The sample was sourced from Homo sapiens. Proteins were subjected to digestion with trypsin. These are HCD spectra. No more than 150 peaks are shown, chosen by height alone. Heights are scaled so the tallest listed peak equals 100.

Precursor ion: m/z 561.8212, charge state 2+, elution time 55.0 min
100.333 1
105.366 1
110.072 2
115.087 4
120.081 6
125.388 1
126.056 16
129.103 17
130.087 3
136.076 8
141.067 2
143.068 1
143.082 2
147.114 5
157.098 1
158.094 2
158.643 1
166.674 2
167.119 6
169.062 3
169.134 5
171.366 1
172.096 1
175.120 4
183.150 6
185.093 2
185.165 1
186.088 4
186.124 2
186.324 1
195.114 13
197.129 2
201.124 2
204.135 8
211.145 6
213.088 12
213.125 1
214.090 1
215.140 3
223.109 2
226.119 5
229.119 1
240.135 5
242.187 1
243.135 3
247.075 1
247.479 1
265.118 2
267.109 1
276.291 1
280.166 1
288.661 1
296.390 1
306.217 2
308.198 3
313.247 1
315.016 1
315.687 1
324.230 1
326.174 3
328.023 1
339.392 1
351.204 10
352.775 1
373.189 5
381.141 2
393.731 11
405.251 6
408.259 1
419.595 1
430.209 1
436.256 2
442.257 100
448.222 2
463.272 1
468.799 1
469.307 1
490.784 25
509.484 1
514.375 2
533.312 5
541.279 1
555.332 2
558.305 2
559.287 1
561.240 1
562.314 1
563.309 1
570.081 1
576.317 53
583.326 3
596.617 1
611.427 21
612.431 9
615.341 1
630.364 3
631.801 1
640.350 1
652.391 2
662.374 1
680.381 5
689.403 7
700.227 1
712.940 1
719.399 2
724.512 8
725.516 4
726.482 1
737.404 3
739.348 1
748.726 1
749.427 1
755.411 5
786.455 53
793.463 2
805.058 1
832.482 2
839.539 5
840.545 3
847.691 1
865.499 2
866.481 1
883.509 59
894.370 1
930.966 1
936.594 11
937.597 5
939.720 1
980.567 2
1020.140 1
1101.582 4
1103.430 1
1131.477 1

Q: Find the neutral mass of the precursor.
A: Applying (m/z − 1.00728) × 2 yields 1121.628 Da.

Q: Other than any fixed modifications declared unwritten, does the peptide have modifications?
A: Yes. Modification entry: carbamylation on the N-terminus.

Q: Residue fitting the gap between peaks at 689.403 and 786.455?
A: The spacing comes out at 97.052. That corresponds to proline (P), residue mass 97.053.

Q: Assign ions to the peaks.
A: y1 +K at 147.114, y2 +G at 204.135, y3 +F at 351.204, y5 +PQ at 576.317, y5^2 at 288.661, y6 +L at 689.403, y7 +P at 786.455, y7^2 at 393.731, y8 +P at 883.509, y8^2 at 442.257, y9 +P at 980.567, y9^2 at 490.784, b1 +[+43.0058]-V at 143.082, b2 +P at 240.135, y1-H2O at 129.103, y1-NH3 at 130.087, y2-H2O at 186.124, y5-NH3 at 559.287, y8-NH3 at 866.481, b7-NH3 at 755.411, a1 at 115.087, int PP-CO at 167.119, int PL-CO at 183.150, int PP at 195.114, int PL at 211.145, int PQ at 226.119, int PPL at 308.198, int PQF at 373.189, int PPPL at 405.251, int PQFG at 430.209, int PLPQ at 436.256, int PPLPQ at 533.312, int PLPQF at 583.326, int PPPLPQ at 630.364, int PLPQFG at 640.350, int PPLPQF at 680.381, Imm-F at 120.081

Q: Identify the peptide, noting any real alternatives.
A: [+43.0058]-VPPPLPQFGK
How sure: 99%

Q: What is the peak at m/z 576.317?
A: For m/z 576.317, the assignment is y5: the last 5 residues (PQFGK), charge 1+.

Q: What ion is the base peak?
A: The signal at m/z 442.257 is annotated y8^2: the last 8 residues (PPLPQFGK), charge 2+.

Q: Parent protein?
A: Creatine kinase S-type, mitochondrial (CKMT2, P17540), residues 409 to 418.